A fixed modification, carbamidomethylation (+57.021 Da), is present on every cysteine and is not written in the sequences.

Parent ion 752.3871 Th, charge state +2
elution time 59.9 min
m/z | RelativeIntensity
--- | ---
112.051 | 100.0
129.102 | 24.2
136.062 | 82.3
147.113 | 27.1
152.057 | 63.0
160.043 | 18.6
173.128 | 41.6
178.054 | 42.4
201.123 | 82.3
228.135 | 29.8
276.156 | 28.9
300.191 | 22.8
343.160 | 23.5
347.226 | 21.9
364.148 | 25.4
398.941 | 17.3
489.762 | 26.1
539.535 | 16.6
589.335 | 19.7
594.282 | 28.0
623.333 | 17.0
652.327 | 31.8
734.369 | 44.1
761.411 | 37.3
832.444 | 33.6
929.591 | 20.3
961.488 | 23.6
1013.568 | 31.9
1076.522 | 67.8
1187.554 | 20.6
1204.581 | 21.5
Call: SLVQDEATAKANEK
Match confidence: near certain, 99%
Other possibilities: none
PTMs: none
Formula: C62H106N18O25
Calculated monoisotopic mass: 1502.7577 Da
Precursor error: +1.3 ppm
Explained intensity: 52%
Bond coverage: 9 of 13
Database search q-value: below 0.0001
Precursor neutral mass: 1502.760 Da
Fragment ions: 129.102: y1-H2O, 147.113: y1, 173.128: a2, 201.123: b2, 228.135: internal VQ, 276.156: y2, 300.191: b3, 343.160: internal VQD, 589.335: y5, 594.282: y11-NH3++, 652.327: y12++, 761.411: y7, 832.444: y8, 961.488: y9, 1076.522: y10, 1187.554: y11-NH3, 1204.581: y11

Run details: Material from Staphylococcus aureus was analysed. Cytoplasmic protein extracts from cells grown 6 h, trypsin digestion, label-free spectral count nanoLC-MS/MS (TripleTOF 5600 or Q Exactive), in triplicate. The proteins were cleaved with trypsin.